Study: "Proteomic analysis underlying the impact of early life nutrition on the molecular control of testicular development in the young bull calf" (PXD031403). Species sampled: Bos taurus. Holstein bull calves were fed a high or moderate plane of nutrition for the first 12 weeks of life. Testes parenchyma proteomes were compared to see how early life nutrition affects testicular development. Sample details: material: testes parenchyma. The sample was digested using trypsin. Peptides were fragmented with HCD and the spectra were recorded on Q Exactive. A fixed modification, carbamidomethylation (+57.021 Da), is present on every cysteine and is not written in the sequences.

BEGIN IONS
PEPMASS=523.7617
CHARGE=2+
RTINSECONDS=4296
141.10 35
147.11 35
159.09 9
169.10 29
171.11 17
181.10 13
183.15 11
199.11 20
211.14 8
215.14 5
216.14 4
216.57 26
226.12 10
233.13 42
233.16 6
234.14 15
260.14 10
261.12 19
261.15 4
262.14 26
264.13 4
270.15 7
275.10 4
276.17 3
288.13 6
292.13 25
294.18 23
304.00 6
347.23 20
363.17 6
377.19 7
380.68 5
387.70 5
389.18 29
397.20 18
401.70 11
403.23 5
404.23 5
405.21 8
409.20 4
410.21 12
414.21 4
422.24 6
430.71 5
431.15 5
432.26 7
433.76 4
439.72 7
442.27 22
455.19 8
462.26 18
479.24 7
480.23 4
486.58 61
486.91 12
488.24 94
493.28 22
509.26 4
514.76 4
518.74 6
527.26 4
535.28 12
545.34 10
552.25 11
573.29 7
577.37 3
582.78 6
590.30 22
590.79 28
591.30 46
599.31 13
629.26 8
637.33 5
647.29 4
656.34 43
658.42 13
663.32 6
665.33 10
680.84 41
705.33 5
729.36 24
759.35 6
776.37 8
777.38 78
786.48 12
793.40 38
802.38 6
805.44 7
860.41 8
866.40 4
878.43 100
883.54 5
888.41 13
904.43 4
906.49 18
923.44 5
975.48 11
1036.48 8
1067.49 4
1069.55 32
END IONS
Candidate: APTWEDLSK (firm)
Chemical formula: C47H71N11O16 | Calculated monoisotopic mass: 1045.5080 Da | Protein match: Thioredoxin domain-containing protein 5 (TXNDC5, A0A3Q1LUG9) | Protein positions: 362-370 | Neutral mass: 1045.509 Da | Cleavage: one end was not made by the enzyme
Ion assignments:
m/z 147.11: y1+
m/z 234.14: y2+
m/z 347.23: y3+
m/z 462.26: y4+
m/z 591.30: y5+
m/z 777.38: y6+
m/z 878.43: y7+
m/z 439.72: y7++
m/z 975.48: y8+
m/z 488.24: y8++
m/z 169.10: b2+
m/z 270.15: b3+
m/z 216.14: y2-H2O+
m/z 573.29: y5-H2O+
m/z 380.68: y6-NH3++
m/z 860.41: y7-H2O+
m/z 430.71: y7-H2O++
m/z 479.24: y8-H2O++
m/z 141.10: a2+
m/z 514.76: precursor-H2O++
m/z 629.26: internal PTWED
m/z 159.09: immonium W